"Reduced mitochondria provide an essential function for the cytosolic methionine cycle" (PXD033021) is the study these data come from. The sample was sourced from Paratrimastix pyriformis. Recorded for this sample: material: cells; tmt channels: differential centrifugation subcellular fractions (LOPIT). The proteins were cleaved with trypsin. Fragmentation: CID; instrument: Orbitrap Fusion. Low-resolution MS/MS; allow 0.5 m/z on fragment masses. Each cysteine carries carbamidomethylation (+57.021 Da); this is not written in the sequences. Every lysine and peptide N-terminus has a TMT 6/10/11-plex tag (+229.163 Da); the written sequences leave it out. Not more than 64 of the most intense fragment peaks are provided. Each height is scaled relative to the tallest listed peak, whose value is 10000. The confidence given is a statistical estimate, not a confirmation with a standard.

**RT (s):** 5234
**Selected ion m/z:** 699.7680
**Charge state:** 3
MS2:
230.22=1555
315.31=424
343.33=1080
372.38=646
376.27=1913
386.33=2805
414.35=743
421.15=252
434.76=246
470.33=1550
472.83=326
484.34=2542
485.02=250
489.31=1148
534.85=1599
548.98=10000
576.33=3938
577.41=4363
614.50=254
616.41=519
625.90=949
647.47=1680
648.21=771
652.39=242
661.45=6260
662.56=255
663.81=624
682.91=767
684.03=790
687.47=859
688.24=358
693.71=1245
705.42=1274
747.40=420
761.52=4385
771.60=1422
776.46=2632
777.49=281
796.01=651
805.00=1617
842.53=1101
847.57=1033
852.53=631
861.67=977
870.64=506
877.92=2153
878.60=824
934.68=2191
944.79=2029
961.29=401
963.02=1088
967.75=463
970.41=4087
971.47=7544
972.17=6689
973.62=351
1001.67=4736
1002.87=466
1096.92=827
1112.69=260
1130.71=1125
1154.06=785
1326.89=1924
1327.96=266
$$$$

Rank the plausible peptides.
LAKPVEGPAAESLK
Match confidence: confident

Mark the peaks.
548.98 -> b6++; 661.45 -> b9++; 1001.67 -> y8+; 761.52 -> b11++; 577.41 -> b7++; 576.33 -> y3+; 386.33 -> a2+ or b3++; 776.46 -> y5+; 484.34 -> b5++; 877.92 -> y13++; 944.79 -> y7+; 1326.89 -> y11+; 376.27 -> y1+; 805.00 -> b12++; 771.60 -> b3+; 705.42 -> y4+; 489.31 -> y2+; 1130.71 -> y9+; 842.53 -> y12++; 343.33 -> b1+; 847.57 -> y6+; 861.67 -> b13++; 625.90 -> b8++; 687.47 -> y4-H2O+; 1096.92 -> b6+; 414.35 -> b2+; 796.01 -> b12-H2O++; 852.53 -> b13-H2O++; 663.81 -> y11++; 967.75 -> b5+; 315.31 -> a1+; 472.83 -> y7++; 777.49 -> y5+ isotope; 1327.96 -> y11+ isotope; 1112.69 -> y9-H2O+; 434.76 -> b4++; 652.39 -> b9-H2O++